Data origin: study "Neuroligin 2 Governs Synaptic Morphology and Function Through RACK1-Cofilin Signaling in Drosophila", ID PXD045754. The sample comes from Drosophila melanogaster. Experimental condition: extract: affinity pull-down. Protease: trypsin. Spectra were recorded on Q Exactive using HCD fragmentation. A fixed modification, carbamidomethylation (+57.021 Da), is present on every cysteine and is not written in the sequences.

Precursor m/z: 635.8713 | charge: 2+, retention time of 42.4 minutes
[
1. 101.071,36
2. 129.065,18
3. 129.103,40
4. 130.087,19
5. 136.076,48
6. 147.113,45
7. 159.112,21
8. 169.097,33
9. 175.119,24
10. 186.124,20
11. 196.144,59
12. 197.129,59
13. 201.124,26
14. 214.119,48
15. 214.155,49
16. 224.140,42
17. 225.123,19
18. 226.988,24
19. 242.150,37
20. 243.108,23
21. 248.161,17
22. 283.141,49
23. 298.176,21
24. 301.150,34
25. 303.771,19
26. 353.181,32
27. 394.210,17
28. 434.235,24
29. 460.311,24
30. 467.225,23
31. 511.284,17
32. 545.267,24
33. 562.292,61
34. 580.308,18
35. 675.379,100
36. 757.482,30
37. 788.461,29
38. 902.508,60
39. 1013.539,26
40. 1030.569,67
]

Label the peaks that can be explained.
- 147.113: y(1) +K
- 248.161: y(2) +T
- 460.311: y(4) +VL
- 757.482: y(7) +PTV
- 214.119: b(2) +VN
- 301.150: b(3) +S
- 129.103: y(1)-H2O
- 130.087: y(1)-NH3
- 283.141: b(3)-H2O
- 186.124: a(2)
- 298.176: internal PTV

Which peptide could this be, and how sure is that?
VNSVNPTVVLTK (confidence 99%)

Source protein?
RH57257p (Dmel\CG7322, Q9VWP2), residues 172 to 183.

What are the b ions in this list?
b2 and b3.